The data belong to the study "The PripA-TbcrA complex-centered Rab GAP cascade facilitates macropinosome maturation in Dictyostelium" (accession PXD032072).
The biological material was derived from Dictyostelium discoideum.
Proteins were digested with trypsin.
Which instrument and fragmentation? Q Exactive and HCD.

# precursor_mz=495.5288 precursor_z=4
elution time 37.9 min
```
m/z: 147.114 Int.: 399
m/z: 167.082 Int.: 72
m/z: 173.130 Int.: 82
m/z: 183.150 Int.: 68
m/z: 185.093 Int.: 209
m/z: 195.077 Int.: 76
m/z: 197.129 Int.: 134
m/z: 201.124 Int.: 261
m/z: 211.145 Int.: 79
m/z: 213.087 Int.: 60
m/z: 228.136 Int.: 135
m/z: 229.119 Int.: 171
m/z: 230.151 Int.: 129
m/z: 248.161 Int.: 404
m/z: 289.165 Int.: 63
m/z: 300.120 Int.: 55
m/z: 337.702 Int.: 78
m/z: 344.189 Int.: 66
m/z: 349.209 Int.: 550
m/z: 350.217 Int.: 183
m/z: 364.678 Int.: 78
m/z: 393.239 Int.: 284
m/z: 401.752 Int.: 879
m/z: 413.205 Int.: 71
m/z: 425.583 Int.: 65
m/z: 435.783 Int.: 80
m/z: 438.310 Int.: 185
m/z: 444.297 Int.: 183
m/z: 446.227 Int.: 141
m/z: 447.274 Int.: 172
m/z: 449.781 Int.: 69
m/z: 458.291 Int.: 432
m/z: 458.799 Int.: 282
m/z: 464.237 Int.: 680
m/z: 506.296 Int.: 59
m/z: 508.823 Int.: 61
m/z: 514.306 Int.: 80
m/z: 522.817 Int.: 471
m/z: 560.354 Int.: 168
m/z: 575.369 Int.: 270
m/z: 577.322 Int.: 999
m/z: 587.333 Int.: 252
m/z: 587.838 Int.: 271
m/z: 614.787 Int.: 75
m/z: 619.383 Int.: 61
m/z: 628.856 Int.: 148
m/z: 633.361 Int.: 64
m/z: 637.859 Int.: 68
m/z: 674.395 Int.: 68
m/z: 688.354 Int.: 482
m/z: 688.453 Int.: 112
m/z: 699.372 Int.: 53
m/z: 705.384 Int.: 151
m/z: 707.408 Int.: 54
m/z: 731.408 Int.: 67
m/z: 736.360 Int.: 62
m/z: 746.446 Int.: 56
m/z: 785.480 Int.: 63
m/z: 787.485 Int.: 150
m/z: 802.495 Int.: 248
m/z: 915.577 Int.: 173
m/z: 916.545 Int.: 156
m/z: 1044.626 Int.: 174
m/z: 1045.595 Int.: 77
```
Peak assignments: 147.114 [y1] | 201.124 [int LD-CO] | 211.145 [b4-NH3²⁺] | 228.136 [int IN] | 229.119 [int LD] | 230.151 [y2-H2O] | 248.161 [y2] | 289.165 [y5²⁺] | 344.189 [y6-H2O²⁺] | 349.209 [y3] | 393.239 [b7-NH3²⁺] | 401.752 [b7²⁺] | 425.583 [b11³⁺] | 438.310 [b4] | 446.227 [y4-H2O] | 447.274 [int PLVH] | 449.781 [b8-NH3²⁺] | 458.291 [b8²⁺] | 464.237 [y4] | 514.306 [b9-NH3²⁺] | 522.817 [b9²⁺] | 560.354 [int PLVHI] | 575.369 [b5] | 577.322 [y5] | 587.333 [b10²⁺] | 587.838 [b10²⁺ M+1] | 628.856 [b11-H2O²⁺] | 637.859 [b11²⁺] | 688.354 [y6-NH3] | 688.453 [b6] | 705.384 [y6] | 785.480 [b7-NH3] | 802.495 [b7] | 915.577 [b8] | 1044.626 [b9]
Putative peptide: KPLVHINLEETQLDTTK (0.99)
Monoisotopic mass: 1978.0735 Da
Bond coverage: 13 of 16
Protein: Leucine-rich repeat-containing protein (DDB_G0293920, Q54B43)
Residues: 364-380
Stretches of unproven order: K1-V4